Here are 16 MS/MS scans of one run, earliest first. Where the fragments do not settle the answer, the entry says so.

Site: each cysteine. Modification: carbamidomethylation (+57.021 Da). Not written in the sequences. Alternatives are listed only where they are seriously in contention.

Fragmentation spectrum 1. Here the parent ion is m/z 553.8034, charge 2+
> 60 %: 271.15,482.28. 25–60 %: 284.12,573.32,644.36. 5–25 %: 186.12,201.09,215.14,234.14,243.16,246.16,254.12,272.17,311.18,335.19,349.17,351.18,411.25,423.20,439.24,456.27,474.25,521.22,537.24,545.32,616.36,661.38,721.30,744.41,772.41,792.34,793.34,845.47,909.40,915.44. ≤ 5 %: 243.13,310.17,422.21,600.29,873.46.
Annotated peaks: y_2 +SK 234.14 | y_3 +T 335.19 | b_4 474.25 | b_5 +V 573.32 | b_6 +A 644.36 | b_7 +Q 772.41 | b_8 +T 873.46 | a_5 545.32 | a_6 616.36 | a_7 744.41 | a_8 845.47
Suggested sequence: RMSVVAQTSK (fairly confident)

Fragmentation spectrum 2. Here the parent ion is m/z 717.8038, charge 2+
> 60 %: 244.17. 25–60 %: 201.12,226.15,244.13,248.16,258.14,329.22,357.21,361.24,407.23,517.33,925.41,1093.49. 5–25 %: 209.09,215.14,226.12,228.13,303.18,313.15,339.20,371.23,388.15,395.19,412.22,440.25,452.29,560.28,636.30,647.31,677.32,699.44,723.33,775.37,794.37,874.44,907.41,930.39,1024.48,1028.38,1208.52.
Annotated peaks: none made
Suggested sequence: none found

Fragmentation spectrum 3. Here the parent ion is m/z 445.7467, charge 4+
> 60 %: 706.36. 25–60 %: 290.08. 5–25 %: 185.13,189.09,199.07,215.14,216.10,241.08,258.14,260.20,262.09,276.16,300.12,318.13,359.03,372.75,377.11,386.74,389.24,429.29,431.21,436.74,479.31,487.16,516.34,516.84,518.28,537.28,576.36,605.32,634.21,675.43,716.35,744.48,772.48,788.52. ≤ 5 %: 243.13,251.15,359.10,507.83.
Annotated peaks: none made
Suggested sequence: not identified

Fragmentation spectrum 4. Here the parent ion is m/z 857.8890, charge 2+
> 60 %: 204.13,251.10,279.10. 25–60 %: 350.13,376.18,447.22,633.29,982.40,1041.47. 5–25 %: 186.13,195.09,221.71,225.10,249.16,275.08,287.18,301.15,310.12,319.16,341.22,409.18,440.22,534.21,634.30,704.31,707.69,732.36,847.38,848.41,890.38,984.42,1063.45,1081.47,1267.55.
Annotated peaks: none made
Suggested sequence: no peptide assigned

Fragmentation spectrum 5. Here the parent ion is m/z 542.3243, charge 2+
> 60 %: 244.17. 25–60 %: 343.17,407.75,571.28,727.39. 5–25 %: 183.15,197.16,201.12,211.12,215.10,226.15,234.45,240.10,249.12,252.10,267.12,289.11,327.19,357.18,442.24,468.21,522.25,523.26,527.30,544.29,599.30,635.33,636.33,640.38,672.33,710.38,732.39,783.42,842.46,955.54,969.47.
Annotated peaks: y_2 +PK 244.17 | y_7 842.46 | y_8 +L 955.54 | b_6 727.39 | y_2-H2O 226.15 | b_6-NH3 710.38 | internal-QLD 357.18
Suggested sequence: KLEQLDLPK (leaning)

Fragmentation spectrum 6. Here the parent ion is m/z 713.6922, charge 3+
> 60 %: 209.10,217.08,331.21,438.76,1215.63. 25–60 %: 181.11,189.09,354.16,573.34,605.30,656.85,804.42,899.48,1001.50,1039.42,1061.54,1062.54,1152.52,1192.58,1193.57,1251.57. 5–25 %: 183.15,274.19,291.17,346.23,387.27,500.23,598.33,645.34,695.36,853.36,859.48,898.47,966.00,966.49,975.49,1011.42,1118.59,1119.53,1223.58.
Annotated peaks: y_11²⁺ 695.36 | y_15²⁺ 966.00 | y_16²⁺ +A 1001.50 | b_2 +HA 209.10 | b_4 +YQ 500.23 | b_3-H2O 354.16 | a_2 181.11
Suggested sequence: HAYQHLLTSLEEEQRER (leaning)

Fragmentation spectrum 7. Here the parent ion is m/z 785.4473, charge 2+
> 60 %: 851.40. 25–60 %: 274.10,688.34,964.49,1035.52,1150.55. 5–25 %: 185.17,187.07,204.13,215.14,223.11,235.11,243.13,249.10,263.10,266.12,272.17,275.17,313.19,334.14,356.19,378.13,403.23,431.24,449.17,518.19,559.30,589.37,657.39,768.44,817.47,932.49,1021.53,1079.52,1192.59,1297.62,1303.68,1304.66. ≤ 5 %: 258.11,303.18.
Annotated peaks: y_2 +GK 204.13 | y_3 +A 275.17 | y_4 +Q 403.23
Suggested sequence: KLGEAIAGLTNVQAGK (tentative)
Further peaks fit a co-eluting peptide: SADFDAIYEQQQR/2 at m/z 785.86, with b_3 274.10 | y_2 303.18 | y_3 431.24 | y_4 559.30 | y_5 688.34 | y_6 851.40 | y_7 964.49 | y_8 1035.52 | y_9 1150.55 | y_10 1297.62

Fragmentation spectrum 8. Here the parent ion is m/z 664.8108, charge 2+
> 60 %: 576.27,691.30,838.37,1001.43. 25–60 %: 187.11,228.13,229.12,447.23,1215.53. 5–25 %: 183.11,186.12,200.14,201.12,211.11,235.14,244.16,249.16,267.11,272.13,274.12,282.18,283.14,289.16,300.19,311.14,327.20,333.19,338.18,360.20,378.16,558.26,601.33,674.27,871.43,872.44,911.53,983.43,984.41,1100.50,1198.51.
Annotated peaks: none made
Suggested sequence: not identified

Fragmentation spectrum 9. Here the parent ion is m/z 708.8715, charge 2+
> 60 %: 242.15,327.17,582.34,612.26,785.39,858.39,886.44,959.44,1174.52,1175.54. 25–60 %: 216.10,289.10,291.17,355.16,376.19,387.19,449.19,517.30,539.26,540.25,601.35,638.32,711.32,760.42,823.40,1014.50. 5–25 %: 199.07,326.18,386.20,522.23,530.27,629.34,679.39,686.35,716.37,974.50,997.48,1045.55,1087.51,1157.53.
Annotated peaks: y_4 517.30 | y_7 +TAA 760.42 | y_10 +ADV 1045.55 | b_2 +QS 216.10 | y_3-H2O 386.20 | y_3-NH3 387.19 | b_2-NH3 199.07 | b_4-NH3 355.16
Suggested sequence: QSGVADVTAALQEK (fairly confident)

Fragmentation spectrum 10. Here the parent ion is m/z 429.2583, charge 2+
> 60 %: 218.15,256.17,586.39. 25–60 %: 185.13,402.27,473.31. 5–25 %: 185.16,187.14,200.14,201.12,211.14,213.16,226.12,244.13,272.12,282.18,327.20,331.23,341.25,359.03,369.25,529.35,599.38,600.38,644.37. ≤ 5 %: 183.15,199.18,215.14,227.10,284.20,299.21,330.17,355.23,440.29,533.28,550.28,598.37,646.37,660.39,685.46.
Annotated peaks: y_2 +AK 218.15 | y_3 +I 331.23 | y_4 +A 402.27 | y_5 +A 473.31 | y_6 +L 586.39 | y_7 +V 685.46 | b_3 +DGV 272.12 | y_2-H2O 200.14 | y_2-NH3 201.12 | a_3 244.13 | internal-LA 185.13 | internal-VL-CO 185.16 | internal-VL 213.16 | internal-LAA 256.17 | internal-VLA 284.20 | internal-AAIA 327.20 | internal-VLAA 355.23 | internal-LAAI 369.25
Suggested sequence: DGVLAAIAK (confident)

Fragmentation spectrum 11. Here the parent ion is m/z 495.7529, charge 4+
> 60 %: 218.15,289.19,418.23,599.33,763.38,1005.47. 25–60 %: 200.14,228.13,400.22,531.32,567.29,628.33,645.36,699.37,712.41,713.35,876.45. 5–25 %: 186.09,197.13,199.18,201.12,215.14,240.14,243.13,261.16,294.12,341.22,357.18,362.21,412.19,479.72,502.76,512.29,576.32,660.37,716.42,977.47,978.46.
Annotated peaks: none made
Suggested sequence: no confident match

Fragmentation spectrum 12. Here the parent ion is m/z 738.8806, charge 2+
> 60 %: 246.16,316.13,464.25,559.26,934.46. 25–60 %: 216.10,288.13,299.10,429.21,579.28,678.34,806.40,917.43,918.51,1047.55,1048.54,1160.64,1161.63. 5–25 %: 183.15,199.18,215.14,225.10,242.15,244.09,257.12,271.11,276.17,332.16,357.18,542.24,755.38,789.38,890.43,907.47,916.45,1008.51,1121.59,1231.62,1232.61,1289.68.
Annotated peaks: y_2 +TR 276.17 | y_4 +TS 464.25 | y_5 +D 579.28 | y_6 +V 678.34 | y_7 +Q 806.40 | y_8 +Q 934.46 | y_9 +L 1047.55 | y_10 +L 1160.64 | y_11 +E 1289.68 | b_2 +WE 316.13 | b_3 +L 429.21 | y_7-NH3 789.38 | y_8-H2O 916.45 | y_8-NH3 917.43 | a_2 288.13 | internal-LQ 242.15 | internal-QQ 257.12
Suggested sequence: WELLQQVDTSTR picked at isotope +1 (fairly confident)

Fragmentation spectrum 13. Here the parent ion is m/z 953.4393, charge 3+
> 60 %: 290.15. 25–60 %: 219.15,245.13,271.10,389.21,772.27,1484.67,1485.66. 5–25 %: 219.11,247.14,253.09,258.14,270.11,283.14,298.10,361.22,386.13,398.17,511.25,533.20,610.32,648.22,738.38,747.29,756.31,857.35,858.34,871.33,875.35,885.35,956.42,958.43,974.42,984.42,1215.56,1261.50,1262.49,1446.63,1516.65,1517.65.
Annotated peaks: none made
Suggested sequence: no confident match

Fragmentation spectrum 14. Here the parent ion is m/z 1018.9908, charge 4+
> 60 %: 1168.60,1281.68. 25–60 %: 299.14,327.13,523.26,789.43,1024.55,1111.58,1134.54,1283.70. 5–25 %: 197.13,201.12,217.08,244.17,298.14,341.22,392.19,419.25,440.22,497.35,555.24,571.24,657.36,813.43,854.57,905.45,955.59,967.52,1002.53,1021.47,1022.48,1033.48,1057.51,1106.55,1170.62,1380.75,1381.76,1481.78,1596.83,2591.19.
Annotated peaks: none made
Suggested sequence: unidentified

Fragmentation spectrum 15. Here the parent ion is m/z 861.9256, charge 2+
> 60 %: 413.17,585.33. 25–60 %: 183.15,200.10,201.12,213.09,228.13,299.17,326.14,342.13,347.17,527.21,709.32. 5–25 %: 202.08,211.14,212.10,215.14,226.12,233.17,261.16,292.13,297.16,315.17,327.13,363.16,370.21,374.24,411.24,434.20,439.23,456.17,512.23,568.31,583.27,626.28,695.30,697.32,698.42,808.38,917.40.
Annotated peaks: none made
Suggested sequence: no confident match

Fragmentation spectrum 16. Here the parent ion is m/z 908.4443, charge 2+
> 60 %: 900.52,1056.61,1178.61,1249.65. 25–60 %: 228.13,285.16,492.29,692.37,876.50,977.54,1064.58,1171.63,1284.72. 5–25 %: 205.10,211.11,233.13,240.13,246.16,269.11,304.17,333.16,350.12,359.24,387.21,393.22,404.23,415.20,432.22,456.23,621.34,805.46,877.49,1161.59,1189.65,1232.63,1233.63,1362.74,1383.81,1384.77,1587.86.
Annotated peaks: none made
Suggested sequence: no reliable match
Seems to contain ions of: VQGFVLDGVPTTLELAR/2 at m/z 908.00, with b_2 228.13 | y_2 246.16 | b_3 285.16 | y_3 359.24 | b_4 432.22 | y_8 900.52 | y_10 1056.61 | y_11 1171.63 | y_12 1284.72

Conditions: Sampled organism(s): Leishmania mexicana MHOM/GT/2001/U1103. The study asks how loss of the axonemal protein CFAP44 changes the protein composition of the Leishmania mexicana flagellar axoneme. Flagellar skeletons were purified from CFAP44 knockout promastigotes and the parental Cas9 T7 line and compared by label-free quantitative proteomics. Sample details: strain: MHOM/GT/2001/U1103 Cas9 T7; material: flagellar skeletons (axonemes) of promastigotes; genotype: parental (Cas9 T7); extract: detergent- and salt-insoluble flagellar skeleton fraction. The protease used was trypsin. These are HCD spectra acquired on Q Exactive.